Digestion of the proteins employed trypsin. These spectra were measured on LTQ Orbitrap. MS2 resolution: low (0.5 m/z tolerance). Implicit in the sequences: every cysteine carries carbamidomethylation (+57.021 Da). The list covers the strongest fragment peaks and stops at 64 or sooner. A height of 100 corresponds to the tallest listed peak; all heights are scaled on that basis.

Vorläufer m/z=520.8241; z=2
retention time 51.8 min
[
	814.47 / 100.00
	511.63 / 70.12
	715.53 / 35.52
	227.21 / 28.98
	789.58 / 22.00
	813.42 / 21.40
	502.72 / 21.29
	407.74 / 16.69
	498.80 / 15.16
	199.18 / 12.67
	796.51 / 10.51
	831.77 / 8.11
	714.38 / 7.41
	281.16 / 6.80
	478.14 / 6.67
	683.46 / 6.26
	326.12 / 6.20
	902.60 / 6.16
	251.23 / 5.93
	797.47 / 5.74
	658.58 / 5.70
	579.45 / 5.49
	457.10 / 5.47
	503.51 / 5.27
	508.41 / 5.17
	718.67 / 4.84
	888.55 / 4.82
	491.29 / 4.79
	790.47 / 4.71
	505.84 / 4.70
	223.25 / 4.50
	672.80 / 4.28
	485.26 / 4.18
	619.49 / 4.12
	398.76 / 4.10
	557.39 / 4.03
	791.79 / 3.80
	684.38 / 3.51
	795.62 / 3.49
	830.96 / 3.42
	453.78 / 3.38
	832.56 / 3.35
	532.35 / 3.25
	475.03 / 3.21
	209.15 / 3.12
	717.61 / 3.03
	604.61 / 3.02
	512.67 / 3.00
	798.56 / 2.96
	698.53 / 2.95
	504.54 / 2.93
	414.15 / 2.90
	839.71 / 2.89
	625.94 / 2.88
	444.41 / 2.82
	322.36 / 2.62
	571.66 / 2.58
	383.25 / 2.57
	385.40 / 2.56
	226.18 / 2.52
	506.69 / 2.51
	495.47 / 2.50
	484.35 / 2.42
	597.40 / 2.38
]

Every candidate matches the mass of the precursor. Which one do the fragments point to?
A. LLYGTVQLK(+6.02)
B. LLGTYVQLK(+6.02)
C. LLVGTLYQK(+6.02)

Option C. b and y ion matches: 5 for A, 5 for B and 13 for C.

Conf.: confident
Interpreted peaks:
- 199.18: a2
- 209.15: b2-H2O
- 227.21: b2
- 281.16: y2
- 326.12: b3
- 383.25: b4
- 407.74: y7++
- 444.41: y3
- 484.35: b5
- 511.63: precursor-H2O++
- 557.39: y4
- 579.45: b6-H2O
- 597.40: b6
- 715.53: y6
- 796.51: y7-H2O
- 814.47: y7
- 888.55: b8